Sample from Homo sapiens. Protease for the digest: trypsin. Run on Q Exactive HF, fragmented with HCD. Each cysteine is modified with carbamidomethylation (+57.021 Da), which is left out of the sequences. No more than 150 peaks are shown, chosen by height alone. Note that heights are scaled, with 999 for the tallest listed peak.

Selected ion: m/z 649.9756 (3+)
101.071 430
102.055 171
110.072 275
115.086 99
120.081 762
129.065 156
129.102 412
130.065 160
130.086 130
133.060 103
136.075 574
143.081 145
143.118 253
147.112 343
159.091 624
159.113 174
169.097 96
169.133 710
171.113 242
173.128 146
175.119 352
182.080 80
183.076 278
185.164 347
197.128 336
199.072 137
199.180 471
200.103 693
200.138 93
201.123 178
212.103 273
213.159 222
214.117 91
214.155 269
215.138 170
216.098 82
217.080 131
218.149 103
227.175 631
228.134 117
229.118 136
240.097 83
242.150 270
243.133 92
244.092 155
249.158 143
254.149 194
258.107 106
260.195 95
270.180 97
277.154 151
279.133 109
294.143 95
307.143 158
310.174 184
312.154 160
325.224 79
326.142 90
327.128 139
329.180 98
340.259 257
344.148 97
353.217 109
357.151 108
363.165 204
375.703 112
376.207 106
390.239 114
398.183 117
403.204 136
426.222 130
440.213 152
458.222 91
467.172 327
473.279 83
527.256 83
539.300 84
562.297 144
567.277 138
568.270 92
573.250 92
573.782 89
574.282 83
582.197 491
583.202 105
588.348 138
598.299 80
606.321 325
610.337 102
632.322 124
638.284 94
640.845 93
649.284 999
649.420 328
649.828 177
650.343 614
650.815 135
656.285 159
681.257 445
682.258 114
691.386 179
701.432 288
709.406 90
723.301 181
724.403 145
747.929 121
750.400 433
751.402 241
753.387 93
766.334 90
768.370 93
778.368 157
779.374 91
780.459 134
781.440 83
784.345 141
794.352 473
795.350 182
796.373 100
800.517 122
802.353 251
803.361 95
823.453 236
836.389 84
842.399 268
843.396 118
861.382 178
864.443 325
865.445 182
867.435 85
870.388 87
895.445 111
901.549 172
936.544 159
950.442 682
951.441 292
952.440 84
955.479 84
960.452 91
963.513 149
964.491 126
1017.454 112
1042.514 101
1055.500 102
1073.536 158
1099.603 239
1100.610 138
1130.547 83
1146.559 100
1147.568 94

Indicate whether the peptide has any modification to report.
No modification to report.

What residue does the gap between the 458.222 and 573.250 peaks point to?
The gap is 115.028, which matches aspartate (D), residue mass 115.027.

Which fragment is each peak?
y(1) +K (147.112); y(2) +C (307.143); y(3) +C (467.172); y(4) +D (582.197); y(5) +V (681.257); y(6) +L (794.352); y(8) +GV (950.442); y(10) +PV (1146.559); y(10)²⁺ (573.782); b(2) +ES (217.080); b(4) +LQ (458.222); b(5) +D (573.250); b(7) +TQ (802.353); b(10) +PVG (1055.500); y(1)-H2O (129.102); y(1)-NH3 (130.086); b(2)-H2O (199.072); b(3)-H2O (312.154); b(4)-H2O (440.213); b(6)-H2O (656.285); b(7)-H2O (784.345); a(1) (102.055); internal-PVG (254.149); internal-GVL (270.180); internal-SLQ (329.180); internal-PVGV (353.217); imm Q (101.071); y(10)²⁺+i (574.282); y(4)+i (583.202); y(5)+i (682.258); y(6)+i (795.350); b(7)+i (803.361); y(8)+i (951.441); y(8)+2i (952.440); y(10)+i (1147.568)

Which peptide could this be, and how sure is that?
ESLQDTQPVGVLVDCCK, confident, 99%

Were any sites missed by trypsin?
No missed cleavages.

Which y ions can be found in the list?
y1, y2, y3, y4, y5, y6, y8 and y10.

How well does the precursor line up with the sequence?
Compared with the calculated m/z (649.9765), the error amounts to -1.4 ppm.